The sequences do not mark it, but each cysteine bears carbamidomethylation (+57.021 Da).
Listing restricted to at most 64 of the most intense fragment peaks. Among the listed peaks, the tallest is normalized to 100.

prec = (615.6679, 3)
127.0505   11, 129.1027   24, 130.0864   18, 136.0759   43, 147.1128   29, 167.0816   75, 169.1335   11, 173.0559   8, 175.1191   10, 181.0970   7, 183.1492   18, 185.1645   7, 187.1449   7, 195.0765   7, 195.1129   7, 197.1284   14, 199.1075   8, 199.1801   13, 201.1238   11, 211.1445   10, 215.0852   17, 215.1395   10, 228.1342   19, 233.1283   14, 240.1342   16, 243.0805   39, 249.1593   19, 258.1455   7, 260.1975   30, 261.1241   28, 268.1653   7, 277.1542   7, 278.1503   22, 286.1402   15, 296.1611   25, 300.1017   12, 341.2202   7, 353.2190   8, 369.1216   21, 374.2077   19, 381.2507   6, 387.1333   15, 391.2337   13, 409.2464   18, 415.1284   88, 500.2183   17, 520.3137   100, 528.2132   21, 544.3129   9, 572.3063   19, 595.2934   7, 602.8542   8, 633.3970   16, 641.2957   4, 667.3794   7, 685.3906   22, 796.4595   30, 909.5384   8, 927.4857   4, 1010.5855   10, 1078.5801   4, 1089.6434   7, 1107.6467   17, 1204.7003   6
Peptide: [Gln->pyro-Glu]-QMGDLLPPTIYIPYLK - secure, 99%
Elemental formula: C89H137N17O23S
Precursor error: +1.3 ppm
Bonds covered: 13 of 15
Protein match: Nuclear pore complex protein Nup205 (NUP205, Q92621)
Species: Homo sapiens
Precursor neutral mass: 1843.982 Da
Residues the ladder does not order: Q1-M2, P13-Y14
Annotated peaks:
127.0505   11 <?>, 129.1027   24 <y(1)-H2O+>, 130.0864   18 <y(1)-NH3+>, 136.0759   43 <imm(Y)>, 147.1128   29 <y(1)+>, 167.0816   75 <?>, 169.1335   11 <?>, 173.0559   8 <int. GD>, 175.1191   10 <?>, 181.0970   7 <int. PT-H2O>, 183.1492   18 <int. LP-CO>, 185.1645   7 <?>, 187.1449   7 <int. TI-CO>, 195.0765   7 <?>, 195.1129   7 <int. PP>, 197.1284   14 <int. TI-H2O>, 199.1075   8 <int. PT>, 199.1801   13 <?>, 201.1238   11 <?>, 211.1445   10 <int. LP>, 215.0852   17 <a(2)+>, 215.1395   10 <int. TI>, 228.1342   19 <?>, 233.1283   14 <int. PY-CO>, 240.1342   16 <?>, 243.0805   39 <b(2)+>, 249.1593   19 <int. IY-CO>, 258.1455   7 <?>, 260.1975   30 <y(2)+>, 261.1241   28 <int. PY>, 268.1653   7 <?>, 277.1542   7 <int. IY>, 278.1503   22 <int. PPT-H2O>, 286.1402   15 <int. GDL>, 296.1611   25 <int. PPT>, 300.1017   12 <b(3)+>, 341.2202   7 <?>, 353.2190   8 <?>, 369.1216   21 <?>, 374.2077   19 <int. YIP>, 381.2507   6 <?>, 387.1333   15 <a(4)+>, 391.2337   13 <?>, 409.2464   18 <int. LPPT>, 415.1284   88 <b(4)+>, 500.2183   17 <a(5)+>, 520.3137   100 <y(4)+>, 528.2132   21 <b(5)+>, 544.3129   9 <?>, 572.3063   19 <int. PPTIY>, 595.2934   7 <?>, 602.8542   8 <y(10)++>, 633.3970   16 <y(5)+>, 641.2957   4 <b(6)+>, 667.3794   7 <?>, 685.3906   22 <int. PPTIYI>, 796.4595   30 <y(6)+>, 909.5384   8 <y(7)+>, 927.4857   4 <?>, 1010.5855   10 <y(8)+>, 1078.5801   4 <?>, 1089.6434   7 <y(9)-H2O+>, 1107.6467   17 <y(9)+>, 1204.7003   6 <y(10)+>

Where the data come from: organism=Homo sapiens. Experimental condition: material: cell line; strain: JHOS4. Protein digestion was performed with trypsin. The peptide ions were fragmented by HCD.